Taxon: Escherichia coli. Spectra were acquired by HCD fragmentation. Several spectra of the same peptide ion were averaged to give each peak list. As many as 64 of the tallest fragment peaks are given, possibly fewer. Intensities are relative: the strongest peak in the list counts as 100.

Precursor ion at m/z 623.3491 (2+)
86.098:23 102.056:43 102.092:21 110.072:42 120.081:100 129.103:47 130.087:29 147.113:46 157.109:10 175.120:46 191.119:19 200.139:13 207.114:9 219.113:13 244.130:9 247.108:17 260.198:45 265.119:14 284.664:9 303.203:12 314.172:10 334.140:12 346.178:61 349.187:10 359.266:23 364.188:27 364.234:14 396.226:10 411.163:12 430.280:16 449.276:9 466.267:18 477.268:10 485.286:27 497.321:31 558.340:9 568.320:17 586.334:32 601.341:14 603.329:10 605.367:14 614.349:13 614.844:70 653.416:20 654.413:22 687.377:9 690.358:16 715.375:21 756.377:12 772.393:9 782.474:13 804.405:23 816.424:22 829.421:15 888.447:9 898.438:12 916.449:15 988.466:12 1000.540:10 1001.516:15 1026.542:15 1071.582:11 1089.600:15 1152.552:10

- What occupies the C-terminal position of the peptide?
  R, that is, arginine.

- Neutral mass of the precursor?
  (m/z − 1.00728) × 2 = 1244.684 Da.

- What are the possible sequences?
  RAGLTSTEIAAR
Probability: 99%
Could also be: none in contention

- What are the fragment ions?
  86.098: imm L/I, 102.056: imm E, 157.109: y1-H2O, 175.120: y1, 284.664: b6-H2O^2, 314.172: internal-EIA, 430.280: y4, 558.340: a6, 568.320: b6-H2O, 586.334: b6, 614.349: prec-H2O^2, 614.844: prec-NH3^2, 687.377: b7, 816.424: b8, 1000.540: b10, 1071.582: b11, 1089.600: y11

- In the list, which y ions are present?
  y1, y4 and y11.

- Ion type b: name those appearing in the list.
  b6, b7, b8, b10 and b11.